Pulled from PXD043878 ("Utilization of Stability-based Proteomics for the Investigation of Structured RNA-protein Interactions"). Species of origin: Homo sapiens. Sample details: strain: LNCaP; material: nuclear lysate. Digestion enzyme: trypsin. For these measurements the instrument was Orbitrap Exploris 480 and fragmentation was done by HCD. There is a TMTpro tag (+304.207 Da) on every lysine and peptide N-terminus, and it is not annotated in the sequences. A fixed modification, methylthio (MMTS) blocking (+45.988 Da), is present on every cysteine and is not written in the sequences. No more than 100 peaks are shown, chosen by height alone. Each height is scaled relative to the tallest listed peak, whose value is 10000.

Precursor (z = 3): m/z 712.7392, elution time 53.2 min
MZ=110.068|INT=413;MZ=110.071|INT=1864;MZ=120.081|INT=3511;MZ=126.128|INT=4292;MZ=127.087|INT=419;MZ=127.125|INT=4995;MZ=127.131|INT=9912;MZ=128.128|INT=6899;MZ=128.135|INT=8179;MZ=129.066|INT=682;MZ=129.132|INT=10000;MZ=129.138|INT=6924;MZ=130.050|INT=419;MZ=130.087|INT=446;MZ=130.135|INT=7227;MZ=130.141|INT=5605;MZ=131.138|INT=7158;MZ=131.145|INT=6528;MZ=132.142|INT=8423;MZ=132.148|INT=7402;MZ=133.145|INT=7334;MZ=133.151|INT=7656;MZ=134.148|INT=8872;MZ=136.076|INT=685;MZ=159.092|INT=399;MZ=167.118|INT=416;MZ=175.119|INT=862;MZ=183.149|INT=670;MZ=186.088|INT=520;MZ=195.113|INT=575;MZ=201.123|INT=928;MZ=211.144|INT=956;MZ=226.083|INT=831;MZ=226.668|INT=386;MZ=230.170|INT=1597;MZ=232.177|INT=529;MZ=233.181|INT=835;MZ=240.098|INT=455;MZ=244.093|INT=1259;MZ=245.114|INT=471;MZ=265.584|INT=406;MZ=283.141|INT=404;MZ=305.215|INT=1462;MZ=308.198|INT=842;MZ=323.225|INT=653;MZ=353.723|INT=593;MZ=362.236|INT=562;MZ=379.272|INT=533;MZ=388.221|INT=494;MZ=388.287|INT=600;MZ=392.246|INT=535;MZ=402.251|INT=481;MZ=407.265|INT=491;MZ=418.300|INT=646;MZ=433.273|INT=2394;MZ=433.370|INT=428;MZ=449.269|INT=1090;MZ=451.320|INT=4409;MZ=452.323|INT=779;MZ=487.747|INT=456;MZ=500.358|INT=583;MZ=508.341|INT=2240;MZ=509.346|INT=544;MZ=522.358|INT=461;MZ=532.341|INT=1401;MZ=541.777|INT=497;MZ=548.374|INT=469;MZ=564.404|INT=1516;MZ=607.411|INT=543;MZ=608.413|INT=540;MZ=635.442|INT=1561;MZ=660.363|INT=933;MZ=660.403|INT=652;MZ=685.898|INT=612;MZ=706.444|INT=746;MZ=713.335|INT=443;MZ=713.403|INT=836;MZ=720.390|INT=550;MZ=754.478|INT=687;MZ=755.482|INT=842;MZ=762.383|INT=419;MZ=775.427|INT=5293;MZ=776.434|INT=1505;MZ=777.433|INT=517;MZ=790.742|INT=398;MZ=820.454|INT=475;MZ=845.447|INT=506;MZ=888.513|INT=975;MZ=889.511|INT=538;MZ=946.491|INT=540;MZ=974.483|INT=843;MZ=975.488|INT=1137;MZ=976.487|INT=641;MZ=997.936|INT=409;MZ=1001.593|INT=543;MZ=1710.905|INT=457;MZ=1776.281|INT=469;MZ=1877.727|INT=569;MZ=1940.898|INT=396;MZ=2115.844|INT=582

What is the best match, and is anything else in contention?
QVQDILEQNEALK
Conf.: confident, 99%

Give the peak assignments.
reporter: 126.128
reporter: 127.125
reporter: 127.131
reporter: 128.128
reporter: 128.135
reporter: 129.132
reporter: 129.138
reporter: 130.135
reporter: 130.141
reporter: 131.138
reporter: 131.145
reporter: 132.142
reporter: 132.148
reporter: 133.145
reporter: 133.151
reporter: 134.148
whole tag: 305.215
b1+: 433.273
y1+: 451.320
y1+ M+1: 452.323
b2+: 532.341
y2+: 564.404
y3+: 635.442
b3+: 660.403
b4+: 775.427
b4+ M+1: 776.434
b4+ M+2: 777.433
b5+: 888.513
b5+ M+1: 889.511
b6+: 1001.593